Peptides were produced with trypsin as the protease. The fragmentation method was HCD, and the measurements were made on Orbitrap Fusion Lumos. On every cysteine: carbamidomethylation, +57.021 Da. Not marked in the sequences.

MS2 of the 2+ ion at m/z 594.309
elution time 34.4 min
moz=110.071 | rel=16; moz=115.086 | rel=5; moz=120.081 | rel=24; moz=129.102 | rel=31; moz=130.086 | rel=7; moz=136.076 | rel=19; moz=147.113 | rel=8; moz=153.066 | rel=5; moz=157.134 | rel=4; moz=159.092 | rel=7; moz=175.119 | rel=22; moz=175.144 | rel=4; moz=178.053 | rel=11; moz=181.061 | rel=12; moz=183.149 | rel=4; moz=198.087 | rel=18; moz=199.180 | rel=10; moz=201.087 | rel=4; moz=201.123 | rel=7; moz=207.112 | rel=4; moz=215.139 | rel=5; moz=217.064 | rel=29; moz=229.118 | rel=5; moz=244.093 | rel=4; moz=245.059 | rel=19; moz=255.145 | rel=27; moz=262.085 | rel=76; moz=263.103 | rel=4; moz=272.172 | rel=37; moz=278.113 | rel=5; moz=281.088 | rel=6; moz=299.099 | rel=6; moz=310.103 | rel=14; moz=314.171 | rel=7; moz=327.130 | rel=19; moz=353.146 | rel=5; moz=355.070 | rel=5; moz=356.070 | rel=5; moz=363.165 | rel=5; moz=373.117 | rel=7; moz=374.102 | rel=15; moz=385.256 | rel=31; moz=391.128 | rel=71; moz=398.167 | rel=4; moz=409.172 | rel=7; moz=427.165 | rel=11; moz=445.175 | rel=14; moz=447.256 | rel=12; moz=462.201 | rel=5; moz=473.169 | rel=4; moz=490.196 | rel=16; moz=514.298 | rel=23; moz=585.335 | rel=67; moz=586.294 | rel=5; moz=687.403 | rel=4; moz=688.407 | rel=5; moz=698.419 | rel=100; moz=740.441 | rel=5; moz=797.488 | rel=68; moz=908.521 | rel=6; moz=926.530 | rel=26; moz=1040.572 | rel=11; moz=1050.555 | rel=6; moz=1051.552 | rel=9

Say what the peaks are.
y1 (175.119); b2-CH4SO (198.087); int(AE) (201.087); int(EV-CO) (201.123); int(EV) (229.118); int(NE) (244.093); b2-NH3 (245.059); y2-NH3 (255.145); b2 (262.085); y2 (272.172); int(LAE) (314.171); b3-CH4SO (327.130); b3-H2O (373.117); b3-NH3 (374.102); y3 (385.256); b3 (391.128); a4 (462.201); b4-NH3 (473.169); b4 (490.196); y4 (514.298); y5 (585.335); y6 (698.419); y7 (797.488); y8-H2O (908.521); y8 (926.530); y9 (1040.572)

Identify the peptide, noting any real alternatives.
  M[Oxidation]NEVLAEIPR (firm)